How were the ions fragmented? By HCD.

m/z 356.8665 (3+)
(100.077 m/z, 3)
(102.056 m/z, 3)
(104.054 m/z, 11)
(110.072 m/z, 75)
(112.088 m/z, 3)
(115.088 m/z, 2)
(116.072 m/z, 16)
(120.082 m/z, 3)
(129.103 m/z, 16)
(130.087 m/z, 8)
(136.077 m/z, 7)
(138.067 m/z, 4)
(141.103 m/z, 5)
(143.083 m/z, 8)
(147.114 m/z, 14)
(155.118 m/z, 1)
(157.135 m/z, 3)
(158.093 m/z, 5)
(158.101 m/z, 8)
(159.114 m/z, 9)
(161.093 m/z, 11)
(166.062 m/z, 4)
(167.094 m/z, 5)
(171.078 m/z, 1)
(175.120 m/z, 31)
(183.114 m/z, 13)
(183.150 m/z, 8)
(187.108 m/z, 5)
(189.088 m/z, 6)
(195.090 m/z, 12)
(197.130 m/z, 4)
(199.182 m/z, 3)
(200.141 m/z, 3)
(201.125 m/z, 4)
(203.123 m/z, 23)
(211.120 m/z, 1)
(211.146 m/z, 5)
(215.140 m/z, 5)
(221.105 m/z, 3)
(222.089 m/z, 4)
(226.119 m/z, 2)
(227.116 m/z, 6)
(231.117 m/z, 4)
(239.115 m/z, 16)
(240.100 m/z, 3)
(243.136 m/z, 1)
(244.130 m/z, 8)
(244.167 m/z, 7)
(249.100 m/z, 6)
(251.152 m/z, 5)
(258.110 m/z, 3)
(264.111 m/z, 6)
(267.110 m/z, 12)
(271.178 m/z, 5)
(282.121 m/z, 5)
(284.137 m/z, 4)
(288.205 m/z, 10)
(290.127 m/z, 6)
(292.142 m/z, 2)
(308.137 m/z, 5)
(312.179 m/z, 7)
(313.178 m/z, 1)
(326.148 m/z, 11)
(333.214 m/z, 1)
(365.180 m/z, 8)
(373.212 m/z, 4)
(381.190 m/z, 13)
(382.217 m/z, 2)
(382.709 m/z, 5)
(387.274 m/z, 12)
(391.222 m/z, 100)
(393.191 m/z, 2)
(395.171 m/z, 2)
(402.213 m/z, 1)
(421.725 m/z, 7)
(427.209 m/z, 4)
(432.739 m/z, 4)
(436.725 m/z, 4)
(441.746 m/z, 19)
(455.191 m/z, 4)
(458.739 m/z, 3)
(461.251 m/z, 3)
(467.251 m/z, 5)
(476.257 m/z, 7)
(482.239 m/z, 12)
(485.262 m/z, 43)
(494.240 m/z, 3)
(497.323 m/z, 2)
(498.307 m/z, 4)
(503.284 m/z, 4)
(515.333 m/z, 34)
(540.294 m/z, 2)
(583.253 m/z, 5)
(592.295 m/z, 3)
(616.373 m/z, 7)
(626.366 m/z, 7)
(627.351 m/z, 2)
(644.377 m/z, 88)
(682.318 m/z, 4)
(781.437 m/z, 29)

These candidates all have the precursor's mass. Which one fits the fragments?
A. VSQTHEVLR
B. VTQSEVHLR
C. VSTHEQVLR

Option C: VSTHEQVLR.

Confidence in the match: 99%
Peak identities:
* 102.056 = immonium E
* 110.072 = immonium H
* 112.088 = immonium R-NH3
* 158.093 = y1-NH3
* 159.114 = a2
* 161.093 = int(ST-CO)
* 171.078 = int(ST-H2O)
* 175.120 = y1
* 187.108 = b2
* 189.088 = int(ST)
* 211.120 = int(TH-CO)
* 221.105 = int(TH-H2O)
* 239.115 = int(TH)
* 240.100 = int(EQ-H2O)
* 249.100 = int(HE-H2O)
* 258.110 = int(EQ)
* 267.110 = int(HE)
* 271.178 = y2-NH3
* 288.205 = y2
* 308.137 = int(STH-H2O)
* 326.148 = int(STH)
* 382.217 = y6-H2O^2
* 382.709 = y6-NH3^2
* 387.274 = y3
* 391.222 = y6^2
* 395.171 = int(HEQ)
* 432.739 = y7-H2O^2
* 441.746 = y7^2
* 455.191 = int(STHE)
* 476.257 = y8-H2O^2
* 485.262 = y8^2
* 494.240 = int(HEQV)
* 497.323 = y4-H2O
* 498.307 = y4-NH3
* 515.333 = y4
* 626.366 = y5-H2O
* 627.351 = y5-NH3
* 644.377 = y5
* 682.318 = b6
* 781.437 = y6